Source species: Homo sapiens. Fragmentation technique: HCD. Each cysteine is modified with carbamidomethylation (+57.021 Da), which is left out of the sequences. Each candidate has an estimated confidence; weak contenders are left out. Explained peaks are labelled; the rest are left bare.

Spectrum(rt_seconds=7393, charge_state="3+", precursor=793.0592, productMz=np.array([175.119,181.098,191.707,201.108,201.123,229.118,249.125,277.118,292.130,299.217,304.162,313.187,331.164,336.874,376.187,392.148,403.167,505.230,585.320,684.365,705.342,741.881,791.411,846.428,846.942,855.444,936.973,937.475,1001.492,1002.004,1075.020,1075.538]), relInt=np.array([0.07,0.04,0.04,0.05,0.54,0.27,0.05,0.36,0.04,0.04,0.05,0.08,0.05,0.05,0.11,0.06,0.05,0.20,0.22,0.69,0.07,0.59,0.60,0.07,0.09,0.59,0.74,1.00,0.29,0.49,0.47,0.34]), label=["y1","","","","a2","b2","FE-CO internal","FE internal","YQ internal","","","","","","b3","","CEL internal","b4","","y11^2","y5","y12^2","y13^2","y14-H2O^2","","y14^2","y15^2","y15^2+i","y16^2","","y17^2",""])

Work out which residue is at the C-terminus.
R (arginine).

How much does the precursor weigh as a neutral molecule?
2376.156 Da, obtained as 3 × (m/z − 1.00728).

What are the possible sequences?
N[Deamidated]IFEYQVDAQPLRPCELQR
Certainty: 0.99
Other contenders: none

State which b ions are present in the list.
b2, b3 and b4.

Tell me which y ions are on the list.
y1, y5, y11, y12, y13, y14, y15, y16 and y17.

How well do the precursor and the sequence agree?
The calculated m/z is 793.0584, so the error is +1.1 ppm.